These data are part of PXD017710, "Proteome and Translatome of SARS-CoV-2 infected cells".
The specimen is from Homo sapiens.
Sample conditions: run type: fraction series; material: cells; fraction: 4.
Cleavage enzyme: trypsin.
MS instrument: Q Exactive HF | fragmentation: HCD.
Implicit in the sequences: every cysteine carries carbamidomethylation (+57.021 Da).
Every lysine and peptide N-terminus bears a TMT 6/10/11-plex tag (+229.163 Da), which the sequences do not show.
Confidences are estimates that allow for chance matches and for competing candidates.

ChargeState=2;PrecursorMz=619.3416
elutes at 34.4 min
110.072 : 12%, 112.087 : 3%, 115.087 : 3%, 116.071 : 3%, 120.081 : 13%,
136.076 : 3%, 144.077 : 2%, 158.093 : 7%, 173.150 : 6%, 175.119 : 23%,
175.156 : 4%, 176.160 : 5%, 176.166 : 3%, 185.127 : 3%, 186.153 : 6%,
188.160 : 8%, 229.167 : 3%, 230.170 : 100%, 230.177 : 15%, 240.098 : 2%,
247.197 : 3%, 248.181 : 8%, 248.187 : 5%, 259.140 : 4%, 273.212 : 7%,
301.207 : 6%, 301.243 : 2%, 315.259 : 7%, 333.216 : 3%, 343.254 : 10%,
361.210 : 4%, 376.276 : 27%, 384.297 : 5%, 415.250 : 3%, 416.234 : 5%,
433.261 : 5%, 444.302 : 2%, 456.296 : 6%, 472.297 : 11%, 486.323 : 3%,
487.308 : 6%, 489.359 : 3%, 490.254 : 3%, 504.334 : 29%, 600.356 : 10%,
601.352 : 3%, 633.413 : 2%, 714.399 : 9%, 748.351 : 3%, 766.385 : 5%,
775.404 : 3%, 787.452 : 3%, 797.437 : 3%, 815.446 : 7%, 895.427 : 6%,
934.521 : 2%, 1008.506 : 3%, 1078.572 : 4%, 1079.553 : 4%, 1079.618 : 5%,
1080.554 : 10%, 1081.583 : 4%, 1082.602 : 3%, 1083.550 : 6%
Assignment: IQ(+0.98)QNTFTR [0.99]
Mods: deamidation on Q2
Chemical formula: C51[13C]4H89N14[15N]O17
Calculated mass: 1236.6665 Da
Stretches of unproven order: F6-T7
Assignments: y1 (175.12), y6 (766.39), y7 (895.43), b1 (343.25), b2 (472.30), b3 (600.36), b4 (714.40), b5 (815.45), y1-NH3 (158.09), y2-NH3 (259.14), b5-H2O (797.44), a1 (315.26), a2 (444.30), a5 (787.45), imm. R-NH3 (112.09), imm. F (120.08), tag ion (230.17)